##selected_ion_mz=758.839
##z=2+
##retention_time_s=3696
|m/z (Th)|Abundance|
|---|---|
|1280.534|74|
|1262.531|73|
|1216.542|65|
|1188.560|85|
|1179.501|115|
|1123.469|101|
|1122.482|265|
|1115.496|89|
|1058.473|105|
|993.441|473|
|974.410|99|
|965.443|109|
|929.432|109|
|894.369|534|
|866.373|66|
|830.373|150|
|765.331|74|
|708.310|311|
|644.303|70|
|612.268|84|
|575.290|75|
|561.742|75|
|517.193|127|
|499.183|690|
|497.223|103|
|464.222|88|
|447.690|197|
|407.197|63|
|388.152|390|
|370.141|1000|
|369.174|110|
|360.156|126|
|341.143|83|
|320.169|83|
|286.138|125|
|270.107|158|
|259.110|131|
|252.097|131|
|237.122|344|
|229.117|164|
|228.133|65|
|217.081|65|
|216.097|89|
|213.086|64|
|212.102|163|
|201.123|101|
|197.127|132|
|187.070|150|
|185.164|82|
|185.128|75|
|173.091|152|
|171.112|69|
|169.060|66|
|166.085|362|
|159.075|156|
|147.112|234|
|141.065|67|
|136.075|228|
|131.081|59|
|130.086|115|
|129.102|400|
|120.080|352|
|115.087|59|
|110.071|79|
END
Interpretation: RYSGPM[+15.9949]GEVEGTAF
Conf.: probable
Alternative assignments: RYSGP[+15.9949]MGEVEGTAF (unlikely)
The site of the modification is ambiguous.
Molecular formula: C65H97N17O23S
Intensity explained: 39%
Bonds covered: 11 of 13
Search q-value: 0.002
Observed mass: 1515.663 Da
Labelled peaks under the best match: 166.085 [y1] | 237.122 [y2] | 320.169 [b2] | 407.197 [b3] | 464.222 [b4] | 708.310 [b6] | 765.331 [b7] | 894.369 [b8] | 447.690 [b8 2+] | 993.441 [b9] | 497.223 [b9 2+] | 1122.482 [b10] | 561.742 [b10 2+] | 1179.501 [b11] | 830.373 [b8-CH4SO] | 1262.531 [b12-H2O] | 866.373 [a8] | 965.443 [a9] | 286.138 [internal GEV] | 120.080 [imm. F] | 136.075 [imm. Y]

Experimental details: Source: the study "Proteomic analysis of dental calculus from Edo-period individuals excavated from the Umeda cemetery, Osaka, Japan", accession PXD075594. The sample: organism: Homo sapiens; material: dental calculus (archaeological). The peptides come from proteins digested with trypsin. For these measurements the instrument was Q Exactive Plus and fragmentation was done by HCD.